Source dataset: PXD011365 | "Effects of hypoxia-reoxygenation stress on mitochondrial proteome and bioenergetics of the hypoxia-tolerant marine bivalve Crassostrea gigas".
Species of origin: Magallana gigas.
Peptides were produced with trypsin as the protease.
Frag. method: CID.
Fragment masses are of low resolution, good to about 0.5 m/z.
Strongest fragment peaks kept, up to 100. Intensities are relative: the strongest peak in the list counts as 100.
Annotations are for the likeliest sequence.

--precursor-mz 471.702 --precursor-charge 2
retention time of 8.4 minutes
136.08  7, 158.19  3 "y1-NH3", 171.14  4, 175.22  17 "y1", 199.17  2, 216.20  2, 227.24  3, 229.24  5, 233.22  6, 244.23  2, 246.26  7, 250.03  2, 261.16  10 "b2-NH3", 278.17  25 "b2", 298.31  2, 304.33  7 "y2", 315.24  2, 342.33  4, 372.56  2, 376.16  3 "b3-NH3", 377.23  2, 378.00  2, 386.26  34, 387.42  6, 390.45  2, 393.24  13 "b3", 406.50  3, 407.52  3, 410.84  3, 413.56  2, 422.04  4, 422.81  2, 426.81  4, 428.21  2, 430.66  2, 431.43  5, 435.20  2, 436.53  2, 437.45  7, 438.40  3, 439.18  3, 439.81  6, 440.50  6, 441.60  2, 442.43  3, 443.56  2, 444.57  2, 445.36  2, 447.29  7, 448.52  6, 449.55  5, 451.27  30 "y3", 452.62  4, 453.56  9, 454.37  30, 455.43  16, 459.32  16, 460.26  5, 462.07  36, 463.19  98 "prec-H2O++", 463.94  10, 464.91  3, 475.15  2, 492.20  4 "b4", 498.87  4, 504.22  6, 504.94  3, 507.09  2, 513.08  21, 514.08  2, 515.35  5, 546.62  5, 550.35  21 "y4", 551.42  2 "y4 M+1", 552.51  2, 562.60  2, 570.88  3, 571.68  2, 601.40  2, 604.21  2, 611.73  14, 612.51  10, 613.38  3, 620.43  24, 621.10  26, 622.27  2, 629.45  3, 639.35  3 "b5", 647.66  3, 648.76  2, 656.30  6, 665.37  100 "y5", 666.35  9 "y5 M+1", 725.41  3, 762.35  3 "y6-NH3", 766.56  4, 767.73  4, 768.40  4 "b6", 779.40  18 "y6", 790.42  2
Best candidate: YNDVM[Oxidation]ER
Posterior probability: 99%
Formula: C38H59N11O15S
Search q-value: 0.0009
Residues whose order the peaks leave open: none